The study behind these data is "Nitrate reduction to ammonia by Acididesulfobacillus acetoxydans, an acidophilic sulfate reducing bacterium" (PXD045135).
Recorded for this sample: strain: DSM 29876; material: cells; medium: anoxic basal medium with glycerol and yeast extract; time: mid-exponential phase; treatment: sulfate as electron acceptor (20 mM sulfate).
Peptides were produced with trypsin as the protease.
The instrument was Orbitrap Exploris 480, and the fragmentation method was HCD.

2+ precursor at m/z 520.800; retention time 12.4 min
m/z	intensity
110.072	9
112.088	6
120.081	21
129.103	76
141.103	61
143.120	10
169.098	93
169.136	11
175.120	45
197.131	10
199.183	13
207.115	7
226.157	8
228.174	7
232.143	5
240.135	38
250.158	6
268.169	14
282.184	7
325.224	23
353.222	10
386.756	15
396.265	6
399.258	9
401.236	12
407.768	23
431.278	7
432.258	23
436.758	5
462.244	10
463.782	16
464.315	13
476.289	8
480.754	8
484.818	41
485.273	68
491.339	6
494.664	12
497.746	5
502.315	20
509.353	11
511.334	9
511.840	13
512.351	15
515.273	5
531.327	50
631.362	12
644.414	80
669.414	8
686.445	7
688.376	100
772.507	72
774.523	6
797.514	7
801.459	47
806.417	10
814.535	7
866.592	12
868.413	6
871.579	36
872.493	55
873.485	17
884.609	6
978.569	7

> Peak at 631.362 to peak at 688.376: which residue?
A difference of 57.014 is observed; it matches glycine (G), residue mass 57.021.

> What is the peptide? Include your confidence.
APALGEAAGKR (near certain, 99%)

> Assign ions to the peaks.
112.088: imm. R-NH3; 141.103: a2+; 169.098: b2+; 175.120: y1+; 240.135: b3+; 282.184: int PAL; 325.224: a4+; 353.222: b4+; 401.236: y8++; 431.278: y4+; 436.758: y9++; 485.273: y10++; 502.315: y5+; 631.362: y6+; 688.376: y7+; 801.459: y8+; 872.493: y9+

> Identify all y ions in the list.
y1, y4, y5, y6, y7, y8, y9 and y10.

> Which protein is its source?
Protein MutL (DEACI_0130, A0A8S0WKN9), residues 300 to 310.

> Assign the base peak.
mz=688.376; ion=y7+; description=the last 7 residues (GEAAGKR), charge 1+